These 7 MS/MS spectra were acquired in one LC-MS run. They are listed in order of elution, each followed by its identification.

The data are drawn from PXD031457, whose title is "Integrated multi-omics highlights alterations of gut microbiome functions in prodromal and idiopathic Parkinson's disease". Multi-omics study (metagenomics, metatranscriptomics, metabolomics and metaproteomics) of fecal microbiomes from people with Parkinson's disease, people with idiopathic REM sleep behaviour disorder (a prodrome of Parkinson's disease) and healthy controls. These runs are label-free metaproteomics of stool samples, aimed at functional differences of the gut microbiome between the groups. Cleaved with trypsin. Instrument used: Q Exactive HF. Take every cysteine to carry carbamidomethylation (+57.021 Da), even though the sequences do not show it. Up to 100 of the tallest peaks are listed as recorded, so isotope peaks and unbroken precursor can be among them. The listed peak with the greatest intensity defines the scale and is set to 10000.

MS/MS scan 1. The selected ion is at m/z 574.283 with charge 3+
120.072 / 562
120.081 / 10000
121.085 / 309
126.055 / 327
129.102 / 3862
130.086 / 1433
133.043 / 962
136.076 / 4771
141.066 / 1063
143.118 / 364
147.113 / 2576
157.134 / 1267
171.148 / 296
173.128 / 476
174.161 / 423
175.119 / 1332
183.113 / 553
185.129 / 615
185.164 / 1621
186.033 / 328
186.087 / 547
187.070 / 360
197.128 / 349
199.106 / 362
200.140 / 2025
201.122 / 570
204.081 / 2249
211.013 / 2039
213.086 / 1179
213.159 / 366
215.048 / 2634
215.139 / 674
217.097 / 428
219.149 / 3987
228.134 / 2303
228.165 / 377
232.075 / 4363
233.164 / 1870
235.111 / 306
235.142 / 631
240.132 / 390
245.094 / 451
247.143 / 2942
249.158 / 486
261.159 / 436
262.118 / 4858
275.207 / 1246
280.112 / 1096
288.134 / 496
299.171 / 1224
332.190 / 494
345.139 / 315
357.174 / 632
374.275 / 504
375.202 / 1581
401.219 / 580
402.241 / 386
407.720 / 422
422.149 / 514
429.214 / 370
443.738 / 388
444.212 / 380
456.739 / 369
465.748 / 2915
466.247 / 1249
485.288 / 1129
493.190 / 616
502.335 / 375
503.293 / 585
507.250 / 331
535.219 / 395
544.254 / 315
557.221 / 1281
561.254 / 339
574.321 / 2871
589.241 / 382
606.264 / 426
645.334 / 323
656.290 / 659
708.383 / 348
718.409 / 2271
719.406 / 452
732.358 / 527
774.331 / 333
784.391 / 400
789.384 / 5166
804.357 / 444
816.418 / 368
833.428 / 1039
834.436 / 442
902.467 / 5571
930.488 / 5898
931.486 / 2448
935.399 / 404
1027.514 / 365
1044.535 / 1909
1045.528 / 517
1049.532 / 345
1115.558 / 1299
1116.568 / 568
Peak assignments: 120.081 -> imm F, 121.085 -> imm F iso1, 129.102 -> y1-H2O+, 130.086 -> y1-NH3+, 133.043 -> imm C(cam), 147.113 -> y1+, 204.081 -> a2+, 232.075 -> b2+, 275.207 -> y2+, 299.171 -> internal NLA, 345.139 -> internal SEQ, 357.174 -> internal EQV, 374.275 -> y3+, 375.202 -> internal FNL, 422.149 -> internal CFN, 456.739 -> y8-H2O++, 465.748 -> y8++, 466.247 -> y8++ iso1, 493.190 -> b4+, 502.335 -> y4+, 557.221 -> internal PDSEQ, 589.241 -> b5-NH3+, 606.264 -> b5+, 656.290 -> internal PDSEQV, 718.409 -> y6+, 719.406 -> y6+ iso1, 774.331 -> b7-NH3+, 816.418 -> y7-NH3+, 833.428 -> y7+, 834.436 -> y7+ iso1, 930.488 -> y8+, 931.486 -> y8+ iso1, 1027.514 -> y9-NH3+, 1044.535 -> y9+, 1115.558 -> y10+, 1116.568 -> y10+ iso1
Match: ACFNLANPDSEQVKK 99%
Formula: C73H117N21O25S | Calculated monoisotopic mass: 1719.8250 Da | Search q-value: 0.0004

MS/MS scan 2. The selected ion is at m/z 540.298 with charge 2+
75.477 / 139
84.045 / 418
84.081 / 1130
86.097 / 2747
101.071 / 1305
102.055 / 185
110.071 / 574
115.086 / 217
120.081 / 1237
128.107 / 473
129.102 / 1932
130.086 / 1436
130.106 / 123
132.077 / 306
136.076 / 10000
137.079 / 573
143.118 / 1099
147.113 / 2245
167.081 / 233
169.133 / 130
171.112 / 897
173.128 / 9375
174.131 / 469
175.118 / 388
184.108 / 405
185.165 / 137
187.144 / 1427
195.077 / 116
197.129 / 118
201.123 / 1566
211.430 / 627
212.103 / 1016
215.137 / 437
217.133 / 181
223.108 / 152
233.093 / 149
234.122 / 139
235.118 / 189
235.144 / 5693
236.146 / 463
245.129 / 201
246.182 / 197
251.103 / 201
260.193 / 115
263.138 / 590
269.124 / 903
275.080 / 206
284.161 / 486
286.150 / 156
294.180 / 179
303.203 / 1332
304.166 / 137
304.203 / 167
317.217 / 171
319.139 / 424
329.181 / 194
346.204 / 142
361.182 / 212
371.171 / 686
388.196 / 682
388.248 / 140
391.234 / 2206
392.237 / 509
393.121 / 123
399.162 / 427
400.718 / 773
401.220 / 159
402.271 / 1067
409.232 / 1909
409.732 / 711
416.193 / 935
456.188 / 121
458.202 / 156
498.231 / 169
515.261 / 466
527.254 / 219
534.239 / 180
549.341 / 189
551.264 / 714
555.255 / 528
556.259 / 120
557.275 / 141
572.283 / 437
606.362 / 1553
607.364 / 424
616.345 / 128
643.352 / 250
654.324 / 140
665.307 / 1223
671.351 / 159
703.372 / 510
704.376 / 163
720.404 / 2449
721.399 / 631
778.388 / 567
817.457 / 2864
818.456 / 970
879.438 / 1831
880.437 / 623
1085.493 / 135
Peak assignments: 84.081 -> imm K-NH3, 120.081 -> imm F, 129.102 -> y1-H2O+, 130.086 -> y1-NH3+, 130.106 -> y1-H2O+ iso1, 136.076 -> imm Y, 137.079 -> imm Y iso1, 147.113 -> y1+, 184.108 -> internal PN-CO, 212.103 -> internal PN, 235.144 -> a2+, 236.146 -> a2+ iso1, 245.129 -> b2-H2O+, 246.182 -> y2+, 263.138 -> b2+, 269.124 -> internal PNG, 303.203 -> y3+, 304.166 -> internal GFV, 319.139 -> internal NGF, 400.718 -> y8-NH3++, 401.220 -> y8-NH3++ iso1, 402.271 -> y4+, 409.232 -> y8++, 409.732 -> y8++ iso1, 416.193 -> internal PNGF, 515.261 -> internal PNGFV, 549.341 -> y5+, 572.283 -> internal PNGFVG, 606.362 -> y6+, 607.364 -> y6+ iso1, 703.372 -> y7-NH3+, 704.376 -> y7-NH3+ iso1, 720.404 -> y7+, 817.457 -> y8+, 818.456 -> y8+ iso1
Match: VYPNGFVGVK 99%
Formula: C52H78N12O13 | Calculated monoisotopic mass: 1078.5811 Da | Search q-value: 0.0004
Likely interfering peptide: TVTINCPFK (2+), giving 201.123 -> b2+, 294.180 -> y2+, 391.234 -> y3+, 551.264 -> y4+, 665.307 -> y5+, 778.388 -> y6+, 879.438 -> y7+

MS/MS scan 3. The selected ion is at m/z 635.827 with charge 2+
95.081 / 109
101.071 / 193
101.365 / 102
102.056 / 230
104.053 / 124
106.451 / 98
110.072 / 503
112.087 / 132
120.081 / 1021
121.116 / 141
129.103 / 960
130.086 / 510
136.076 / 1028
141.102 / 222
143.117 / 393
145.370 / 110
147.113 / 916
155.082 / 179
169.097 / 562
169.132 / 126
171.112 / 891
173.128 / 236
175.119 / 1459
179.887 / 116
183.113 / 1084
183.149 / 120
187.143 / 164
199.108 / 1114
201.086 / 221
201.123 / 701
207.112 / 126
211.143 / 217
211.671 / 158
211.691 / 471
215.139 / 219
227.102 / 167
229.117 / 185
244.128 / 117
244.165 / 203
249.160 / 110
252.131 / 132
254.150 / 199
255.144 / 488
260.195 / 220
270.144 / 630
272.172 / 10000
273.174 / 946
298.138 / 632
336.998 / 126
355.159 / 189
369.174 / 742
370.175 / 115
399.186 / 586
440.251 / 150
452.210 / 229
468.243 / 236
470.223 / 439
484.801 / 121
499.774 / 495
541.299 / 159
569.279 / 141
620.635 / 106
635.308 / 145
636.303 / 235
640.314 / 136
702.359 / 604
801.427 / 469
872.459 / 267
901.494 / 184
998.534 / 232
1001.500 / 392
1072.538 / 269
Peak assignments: 102.056 -> imm E, 104.053 -> imm M, 112.087 -> imm R-NH3, 141.102 -> internal PA-CO, 169.097 -> internal PA, 171.112 -> a2+, 175.119 -> y1+, 199.108 -> b2+, 201.086 -> internal AE, 201.123 -> internal ID-CO, 229.117 -> internal ID, 252.131 -> b3-H2O+, 255.144 -> y2-NH3+, 270.144 -> b3+, 272.172 -> y2+, 273.174 -> y2+ iso1, 298.138 -> internal PAE, 369.174 -> internal PAEA, 370.175 -> internal PAEA iso1, 399.186 -> b4+, 452.210 -> b5-H2O+, 468.243 -> internal PAEAV, 470.223 -> b5+, 702.359 -> y6+, 801.427 -> y7+, 872.459 -> y8+, 1001.500 -> y9+, 1072.538 -> y10+
Match: TPAEAVAMIDPR 99%
Formula: C54H91N15O18S | Calculated monoisotopic mass: 1269.6387 Da | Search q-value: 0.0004

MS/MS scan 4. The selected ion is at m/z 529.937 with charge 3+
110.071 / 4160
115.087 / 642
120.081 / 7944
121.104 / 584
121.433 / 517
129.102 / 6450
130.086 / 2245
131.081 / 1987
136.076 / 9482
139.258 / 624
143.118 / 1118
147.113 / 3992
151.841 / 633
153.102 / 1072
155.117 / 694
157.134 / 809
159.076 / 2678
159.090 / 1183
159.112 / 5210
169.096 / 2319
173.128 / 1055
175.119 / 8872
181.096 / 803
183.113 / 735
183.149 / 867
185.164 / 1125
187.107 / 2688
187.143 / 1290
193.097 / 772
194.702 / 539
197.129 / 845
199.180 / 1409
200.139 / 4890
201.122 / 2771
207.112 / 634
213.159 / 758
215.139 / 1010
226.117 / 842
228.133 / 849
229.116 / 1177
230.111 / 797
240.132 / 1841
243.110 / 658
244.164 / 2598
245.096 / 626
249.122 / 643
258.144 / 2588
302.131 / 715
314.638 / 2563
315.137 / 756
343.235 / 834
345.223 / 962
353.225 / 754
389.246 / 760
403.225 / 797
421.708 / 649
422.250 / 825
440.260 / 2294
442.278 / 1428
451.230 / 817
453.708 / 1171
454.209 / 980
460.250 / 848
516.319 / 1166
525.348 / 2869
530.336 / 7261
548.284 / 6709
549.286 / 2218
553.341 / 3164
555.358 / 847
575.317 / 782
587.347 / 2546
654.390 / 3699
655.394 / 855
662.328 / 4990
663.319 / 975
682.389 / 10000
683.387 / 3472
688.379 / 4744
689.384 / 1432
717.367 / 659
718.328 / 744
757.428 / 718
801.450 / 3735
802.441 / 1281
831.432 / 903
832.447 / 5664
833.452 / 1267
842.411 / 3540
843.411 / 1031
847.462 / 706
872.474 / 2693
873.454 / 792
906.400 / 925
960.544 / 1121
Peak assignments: 120.081 -> imm F, 175.119 -> y1+, 226.117 -> y3++, 353.225 -> b3+, 421.708 -> y7-CH4SO++, 422.250 -> b4-H2O+, 440.260 -> b4+, 451.230 -> y3+, 453.708 -> y7++, 454.209 -> y7++ iso1, 525.348 -> a5+, 548.284 -> y4+, 549.286 -> y4+ iso1, 553.341 -> b5+, 654.390 -> a6+, 655.394 -> a6+ iso1, 662.328 -> y5+, 682.389 -> b6+, 683.387 -> b6+ iso1, 842.411 -> y7-CH4SO+, 843.411 -> y7-CH4SO+ iso1, 906.400 -> y7+
Match: RPVSLEPM[Oxidation]NPFER 99%
Formula: C69H110N20O21S | Calculated monoisotopic mass: 1586.7875 Da | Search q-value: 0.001

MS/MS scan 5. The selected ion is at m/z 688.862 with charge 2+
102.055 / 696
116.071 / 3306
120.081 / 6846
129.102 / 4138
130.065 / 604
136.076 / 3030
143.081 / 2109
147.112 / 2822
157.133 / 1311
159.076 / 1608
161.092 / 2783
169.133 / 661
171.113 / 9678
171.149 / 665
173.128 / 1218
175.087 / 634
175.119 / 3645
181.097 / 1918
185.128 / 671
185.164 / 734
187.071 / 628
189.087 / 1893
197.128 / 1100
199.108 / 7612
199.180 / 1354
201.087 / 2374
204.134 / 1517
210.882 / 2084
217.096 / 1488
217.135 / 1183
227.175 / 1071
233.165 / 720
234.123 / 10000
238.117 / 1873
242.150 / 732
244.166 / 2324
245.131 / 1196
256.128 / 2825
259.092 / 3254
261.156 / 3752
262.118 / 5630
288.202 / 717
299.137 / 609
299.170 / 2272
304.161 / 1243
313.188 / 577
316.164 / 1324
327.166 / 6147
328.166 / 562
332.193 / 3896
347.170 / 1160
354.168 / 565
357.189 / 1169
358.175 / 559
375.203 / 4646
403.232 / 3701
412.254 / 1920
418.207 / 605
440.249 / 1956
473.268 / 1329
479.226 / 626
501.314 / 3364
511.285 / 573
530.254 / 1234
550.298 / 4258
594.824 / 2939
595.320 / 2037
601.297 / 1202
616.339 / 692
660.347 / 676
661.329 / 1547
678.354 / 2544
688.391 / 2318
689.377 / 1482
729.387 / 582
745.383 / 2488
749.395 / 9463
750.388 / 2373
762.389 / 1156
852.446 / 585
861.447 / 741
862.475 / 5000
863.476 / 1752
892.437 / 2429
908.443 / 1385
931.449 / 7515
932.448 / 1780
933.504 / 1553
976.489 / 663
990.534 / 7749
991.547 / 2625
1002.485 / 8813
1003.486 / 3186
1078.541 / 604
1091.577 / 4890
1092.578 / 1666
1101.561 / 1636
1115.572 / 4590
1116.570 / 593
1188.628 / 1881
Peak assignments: 120.081 -> imm F, 129.102 -> y1-H2O+, 147.112 -> y1+, 161.092 -> a2+, 189.087 -> b2+, 204.134 -> y2+, 238.117 -> internal PTG-H2O, 242.150 -> internal GAI, 256.128 -> internal PTG, 261.156 -> y3+, 313.188 -> internal IAQ, 327.166 -> internal PTGA, 332.193 -> y4+, 347.170 -> internal AQF, 375.203 -> y8++, 403.232 -> y5+, 418.207 -> internal AQFA, 440.249 -> internal PTGAI, 511.285 -> internal PTGAIA, 550.298 -> y6+, 594.824 -> y13++, 661.329 -> y7-NH3+, 678.354 -> y7+, 749.395 -> y8+, 862.475 -> y9+, 863.476 -> y9+ iso1, 933.504 -> y10+, 990.534 -> y11+, 1091.577 -> y12+, 1092.578 -> y12+ iso1, 1188.628 -> y13+
Match: STPTGAIAQFAAGGK 99%
Formula: C60H97N17O20 | Calculated monoisotopic mass: 1375.7096 Da | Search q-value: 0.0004

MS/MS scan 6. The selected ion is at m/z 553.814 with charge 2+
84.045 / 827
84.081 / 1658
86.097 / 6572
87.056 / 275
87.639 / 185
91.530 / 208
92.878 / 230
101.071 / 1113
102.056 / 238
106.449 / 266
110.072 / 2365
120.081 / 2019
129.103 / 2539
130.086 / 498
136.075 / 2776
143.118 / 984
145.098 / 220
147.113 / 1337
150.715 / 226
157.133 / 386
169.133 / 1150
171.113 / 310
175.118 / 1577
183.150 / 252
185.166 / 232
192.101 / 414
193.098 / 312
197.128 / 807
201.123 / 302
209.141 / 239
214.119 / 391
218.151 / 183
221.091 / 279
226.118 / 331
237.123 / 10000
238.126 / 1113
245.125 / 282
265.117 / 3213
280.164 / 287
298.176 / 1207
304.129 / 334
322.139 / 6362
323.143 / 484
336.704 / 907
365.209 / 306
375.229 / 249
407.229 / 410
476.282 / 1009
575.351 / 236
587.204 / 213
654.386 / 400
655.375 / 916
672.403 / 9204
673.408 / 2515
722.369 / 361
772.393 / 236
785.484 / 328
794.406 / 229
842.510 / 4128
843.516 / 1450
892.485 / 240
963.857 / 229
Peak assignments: 86.097 -> imm L/I, 136.075 -> imm Y, 143.118 -> internal GL-CO, 169.133 -> internal PV-CO, 171.113 -> internal GL, 175.118 -> y1+, 193.098 -> internal YG-CO, 197.128 -> internal PV, 201.123 -> internal VT, 221.091 -> internal YG, 237.123 -> a2+, 238.126 -> a2+ iso1, 245.125 -> y2-NH3+, 265.117 -> b2+, 280.164 -> internal PVT-H2O, 298.176 -> internal PVT, 304.129 -> b3-H2O+, 322.139 -> b3+, 323.143 -> b3+ iso1, 336.704 -> y6++, 375.229 -> y3+, 476.282 -> y4+, 575.351 -> y5+, 654.386 -> y6-H2O+, 655.375 -> y6-NH3+, 672.403 -> y6+, 673.408 -> y6+ iso1, 785.484 -> y7+, 842.510 -> y8+, 843.516 -> y8+ iso1
Match: TYGLPVTISR 99%
Formula: C50H83N13O15 | Calculated monoisotopic mass: 1105.6132 Da | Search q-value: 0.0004

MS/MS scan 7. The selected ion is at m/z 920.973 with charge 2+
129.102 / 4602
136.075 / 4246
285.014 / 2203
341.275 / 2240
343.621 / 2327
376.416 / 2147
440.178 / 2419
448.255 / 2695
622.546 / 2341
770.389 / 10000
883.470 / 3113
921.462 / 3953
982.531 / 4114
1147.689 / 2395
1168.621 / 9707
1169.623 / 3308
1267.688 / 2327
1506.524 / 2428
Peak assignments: 770.389 -> y6+, 883.470 -> y7+, 982.531 -> y8+, 1168.621 -> y9+, 1169.623 -> y9+ iso1, 1267.688 -> y10+
Match: ATSENAVWVLPHDFVR 90%
Formula: C84H125N23O24 | Calculated monoisotopic mass: 1839.9268 Da | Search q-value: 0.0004